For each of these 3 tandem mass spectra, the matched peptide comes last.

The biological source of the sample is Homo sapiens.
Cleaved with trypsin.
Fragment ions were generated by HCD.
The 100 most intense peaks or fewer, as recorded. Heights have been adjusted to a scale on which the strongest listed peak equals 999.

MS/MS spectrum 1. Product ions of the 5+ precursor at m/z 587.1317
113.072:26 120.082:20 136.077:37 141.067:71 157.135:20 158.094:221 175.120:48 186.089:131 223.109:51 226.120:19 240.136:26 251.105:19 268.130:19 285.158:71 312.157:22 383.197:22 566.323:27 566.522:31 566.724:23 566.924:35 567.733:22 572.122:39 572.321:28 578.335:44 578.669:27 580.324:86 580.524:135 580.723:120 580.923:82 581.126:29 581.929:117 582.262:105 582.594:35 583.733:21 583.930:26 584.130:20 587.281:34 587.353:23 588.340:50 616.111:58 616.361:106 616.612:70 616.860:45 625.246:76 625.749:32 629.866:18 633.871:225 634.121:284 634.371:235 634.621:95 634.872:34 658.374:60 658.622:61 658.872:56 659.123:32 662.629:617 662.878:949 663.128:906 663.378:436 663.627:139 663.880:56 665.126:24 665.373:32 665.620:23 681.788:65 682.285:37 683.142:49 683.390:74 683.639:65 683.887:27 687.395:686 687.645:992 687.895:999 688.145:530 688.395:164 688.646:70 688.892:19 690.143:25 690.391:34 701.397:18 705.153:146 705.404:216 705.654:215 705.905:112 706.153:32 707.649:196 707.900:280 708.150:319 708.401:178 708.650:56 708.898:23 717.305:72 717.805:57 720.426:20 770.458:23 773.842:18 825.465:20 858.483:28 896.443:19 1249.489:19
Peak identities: 175.12 [y1] | 770.46 [y7] | 578.34 [y15(3+)] | 186.09 [b2] | 285.16 [b3] | 858.48 [y15-NH3(2+)] | 268.13 [b3-NH3] | 158.09 [a2] | 583.73 [prec-NH3(5+)] | 120.08 [Imm-F] | 578.67 [y15(3+)+i] | 583.93 [prec-NH3(5+)+i] | 584.13 [prec-NH3(5+)+2i]
Sequences that fit:
  NAVDAFRVNVIHARQQVRSPVTNIAR (0.90)
Mods: none
Bonds covered: 5 of 25

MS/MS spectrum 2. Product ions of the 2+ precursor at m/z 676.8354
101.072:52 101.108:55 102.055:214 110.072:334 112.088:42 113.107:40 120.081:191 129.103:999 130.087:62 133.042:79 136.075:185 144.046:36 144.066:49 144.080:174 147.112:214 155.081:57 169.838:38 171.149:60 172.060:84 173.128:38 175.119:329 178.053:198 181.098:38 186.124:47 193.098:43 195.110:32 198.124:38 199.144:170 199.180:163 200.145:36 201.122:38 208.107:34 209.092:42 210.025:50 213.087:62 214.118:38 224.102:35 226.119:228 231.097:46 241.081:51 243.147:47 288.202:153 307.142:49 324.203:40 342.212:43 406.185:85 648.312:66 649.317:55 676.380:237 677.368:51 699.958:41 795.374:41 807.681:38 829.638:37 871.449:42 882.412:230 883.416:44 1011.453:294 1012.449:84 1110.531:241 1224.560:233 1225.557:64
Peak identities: 175.12 [y1] | 406.19 [y3] | 648.31 [y5] | 795.37 [y6] | 882.41 [y7] | 1011.45 [y8] | 1110.53 [y9] | 1224.56 [y10] | 243.15 [b2] | 342.21 [b3] | 226.12 [b2-NH3] | 324.20 [b3-H2O] | 101.11 [a1] | 102.06 [Imm-E] | 112.09 [Imm-R-NH3] | 120.08 [Imm-F] | 133.04 [Imm-C(cam)] | 649.32 [y5+i] | 883.42 [y7+i] | 1012.45 [y8+i] | 1225.56 [y10+i]
Sequences that fit:
  KNVESFLEAC(+57.02)R (0.99)
Mods: carbamidomethylation on C10
Bonds covered: 8 of 10

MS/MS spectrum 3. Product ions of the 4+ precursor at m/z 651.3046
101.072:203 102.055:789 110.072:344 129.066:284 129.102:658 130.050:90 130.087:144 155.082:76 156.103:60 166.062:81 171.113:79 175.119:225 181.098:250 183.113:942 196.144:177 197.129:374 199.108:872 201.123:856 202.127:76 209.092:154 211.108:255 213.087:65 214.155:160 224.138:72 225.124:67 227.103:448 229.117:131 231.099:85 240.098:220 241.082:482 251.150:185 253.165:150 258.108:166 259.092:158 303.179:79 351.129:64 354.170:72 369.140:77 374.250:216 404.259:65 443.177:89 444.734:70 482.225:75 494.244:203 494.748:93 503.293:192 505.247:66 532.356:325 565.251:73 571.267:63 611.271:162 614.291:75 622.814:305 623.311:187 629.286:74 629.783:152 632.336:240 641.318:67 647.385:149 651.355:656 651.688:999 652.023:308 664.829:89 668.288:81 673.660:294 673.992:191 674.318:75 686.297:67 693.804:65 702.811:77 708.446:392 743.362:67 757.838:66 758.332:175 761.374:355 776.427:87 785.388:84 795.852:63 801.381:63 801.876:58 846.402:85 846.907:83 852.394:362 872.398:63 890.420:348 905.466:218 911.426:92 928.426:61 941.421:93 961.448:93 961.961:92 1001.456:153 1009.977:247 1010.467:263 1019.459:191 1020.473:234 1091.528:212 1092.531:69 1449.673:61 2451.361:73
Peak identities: 532.36 [y4] | 647.39 [y5] | 776.43 [y6] | 905.47 [y7] | 1091.53 [y9] | 846.40 [y14(2+)] | 961.45 [y16(2+)] | 1009.98 [y17(2+)] | 673.66 [y17(3+)] | 229.12 [b2] | 129.10 [y1-H2O] | 130.09 [y1-NH3] | 1001.46 [y17-NH3(2+)] | 211.11 [b2-H2O] | 102.06 [a1] | 201.12 [a2] | 443.18 [int PTED] | 571.27 [int PTEDK] | 686.30 [int PTEDKD] | 202.13 [a2+i] | 673.99 [y17(3+)+i] | 846.91 [y14(2+)+i] | 1092.53 [y9+i]
Sequences that fit:
  EVEPEPTEDKDLEADEEDTRKK (0.90)
Mods: none
Bonds covered: 9 of 21